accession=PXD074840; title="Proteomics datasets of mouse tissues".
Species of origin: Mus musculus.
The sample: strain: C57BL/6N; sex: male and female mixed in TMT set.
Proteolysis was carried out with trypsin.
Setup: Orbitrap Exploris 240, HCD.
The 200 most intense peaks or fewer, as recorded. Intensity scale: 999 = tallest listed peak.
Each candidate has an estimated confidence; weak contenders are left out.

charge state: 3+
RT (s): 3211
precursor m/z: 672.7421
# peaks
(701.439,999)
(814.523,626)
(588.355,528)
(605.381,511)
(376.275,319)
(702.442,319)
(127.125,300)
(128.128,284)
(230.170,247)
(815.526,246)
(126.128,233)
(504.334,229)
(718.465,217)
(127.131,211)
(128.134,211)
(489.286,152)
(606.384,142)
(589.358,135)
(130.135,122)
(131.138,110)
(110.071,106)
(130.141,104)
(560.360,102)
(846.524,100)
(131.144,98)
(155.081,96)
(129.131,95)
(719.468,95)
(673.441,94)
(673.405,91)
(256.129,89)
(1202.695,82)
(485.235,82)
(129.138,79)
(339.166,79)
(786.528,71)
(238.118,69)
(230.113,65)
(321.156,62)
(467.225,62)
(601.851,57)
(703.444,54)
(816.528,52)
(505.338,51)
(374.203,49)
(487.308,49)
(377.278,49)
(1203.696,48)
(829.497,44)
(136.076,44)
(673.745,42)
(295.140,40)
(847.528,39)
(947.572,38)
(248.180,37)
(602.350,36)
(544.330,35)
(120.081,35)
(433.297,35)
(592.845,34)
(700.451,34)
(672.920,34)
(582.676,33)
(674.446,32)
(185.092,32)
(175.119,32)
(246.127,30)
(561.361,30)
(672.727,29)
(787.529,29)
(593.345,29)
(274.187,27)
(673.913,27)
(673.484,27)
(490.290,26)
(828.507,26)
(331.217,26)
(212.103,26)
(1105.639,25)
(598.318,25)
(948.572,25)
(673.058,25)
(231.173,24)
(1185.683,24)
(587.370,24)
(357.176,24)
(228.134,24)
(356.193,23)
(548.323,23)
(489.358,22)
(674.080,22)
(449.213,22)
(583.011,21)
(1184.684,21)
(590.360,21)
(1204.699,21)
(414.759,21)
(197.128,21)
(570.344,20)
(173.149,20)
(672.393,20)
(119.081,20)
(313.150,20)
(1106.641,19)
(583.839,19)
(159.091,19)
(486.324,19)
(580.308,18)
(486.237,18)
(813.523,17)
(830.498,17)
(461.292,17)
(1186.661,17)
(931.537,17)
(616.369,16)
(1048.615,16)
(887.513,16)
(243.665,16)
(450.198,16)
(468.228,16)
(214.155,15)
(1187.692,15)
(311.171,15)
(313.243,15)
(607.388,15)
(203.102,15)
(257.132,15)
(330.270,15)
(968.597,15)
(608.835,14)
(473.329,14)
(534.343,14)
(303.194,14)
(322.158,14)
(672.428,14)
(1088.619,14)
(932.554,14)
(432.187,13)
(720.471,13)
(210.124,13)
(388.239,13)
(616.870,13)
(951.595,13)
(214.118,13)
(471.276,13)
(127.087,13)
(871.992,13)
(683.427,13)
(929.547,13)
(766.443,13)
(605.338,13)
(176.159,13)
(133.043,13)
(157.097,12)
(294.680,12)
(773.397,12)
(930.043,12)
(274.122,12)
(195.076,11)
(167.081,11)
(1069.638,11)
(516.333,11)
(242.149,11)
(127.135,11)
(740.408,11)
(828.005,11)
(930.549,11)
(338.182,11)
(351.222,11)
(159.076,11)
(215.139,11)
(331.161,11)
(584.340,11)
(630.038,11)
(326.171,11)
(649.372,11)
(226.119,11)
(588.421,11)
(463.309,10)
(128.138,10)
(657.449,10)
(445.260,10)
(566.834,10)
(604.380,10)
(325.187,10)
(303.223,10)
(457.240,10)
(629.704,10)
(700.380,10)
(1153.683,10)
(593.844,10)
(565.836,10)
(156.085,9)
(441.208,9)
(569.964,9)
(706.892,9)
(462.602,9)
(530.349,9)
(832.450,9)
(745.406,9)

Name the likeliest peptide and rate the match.
1. (tmt)-TGTVLIPGTTQLTQK(tmt) - near certain

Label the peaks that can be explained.
126.128 is reporter, 127.087 is int. PG-CO, 127.125 is reporter, 127.131 is reporter, 127.135 is reporter, 128.128 is reporter, 128.134 is reporter, 128.138 is reporter, 129.131 is reporter, 129.138 is reporter, 130.135 is reporter, 130.141 is reporter, 131.138 is reporter, 131.144 is reporter, 155.081 is int. PG, 156.085 is int. PG isotope, 159.076 is int. GT, 185.092 is int. TT-H2O, 197.128 is int. LT-H2O, 203.102 is int. TT, 212.103 is int. TQ-H2O, 214.155 is int. QL-CO, 215.139 is int. LT, 230.113 is int. TQ, 230.170 is cleaved tag, 231.173 is cleaved tag isotope, 238.118 is int. PGT-H2O, 242.149 is int. QL, 256.129 is int. PGT, 257.132 is int. PGT isotope, 294.680 is y(3)-NH3 2+, 303.194 is y(3) 2+, 303.223 is a(1), 313.150 is int. TTQ-H2O, 331.161 is int. TTQ, 331.217 is b(1), 351.222 is y(4)-NH3 2+, 357.176 is int. PGTT, 376.275 is y(1), 377.278 is y(1) isotope, 388.239 is b(2), 414.759 is y(5)-H2O 2+, 461.292 is a(3), 471.276 is b(3)-H2O, 485.235 is int. PGTTQ, 486.237 is int. PGTTQ isotope, 486.324 is y(2)-H2O, 487.308 is y(2)-NH3, 489.286 is b(3), 490.290 is b(3) isotope, 504.334 is y(2), 505.338 is y(2) isotope, 560.360 is a(4), 561.361 is a(4) isotope, 570.344 is b(4)-H2O, 587.370 is y(3)-H2O, 588.355 is b(4), 589.358 is b(4) isotope, 590.360 is b(4) 2nd isotope, 592.845 is y(9)-H2O 2+, 593.345 is y(9)-H2O 2+ isotope, 593.844 is y(9)-H2O 2+ 2nd isotope, 598.318 is int. PGTTQL, 601.851 is y(9) 2+, 602.350 is y(9) 2+ isotope, 605.381 is y(3), 606.384 is y(3) isotope, 607.388 is y(3) 2nd isotope, 673.441 is a(5), 683.427 is b(5)-H2O, 700.451 is y(4)-H2O, 701.439 is b(5), 702.442 is b(5) isotope, 703.444 is b(5) 2nd isotope, 718.465 is y(4), 719.468 is y(4) isotope, 720.471 is y(4) 2nd isotope, 786.528 is a(6), 787.529 is a(6) isotope, 814.523 is b(6), 815.526 is b(6) isotope, 816.528 is b(6) 2nd isotope, 828.507 is y(5)-H2O, 829.497 is y(5)-NH3, 830.498 is y(5)-NH3 isotope, 846.524 is y(5), 847.528 is y(5) isotope, 947.572 is y(6), 948.572 is y(6) isotope, 968.597 is b(8), 1048.615 is y(7), 1069.638 is b(9), 1088.619 is y(8)-NH3, 1105.639 is y(8), 1106.641 is y(8) isotope, 1184.684 is y(9)-H2O, 1185.683 is y(9)-H2O isotope, 1202.695 is y(9), 1203.696 is y(9) isotope, 1204.699 is y(9) 2nd isotope

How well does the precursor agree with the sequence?
The calculated m/z is 672.7417, so the error is +0.6 ppm.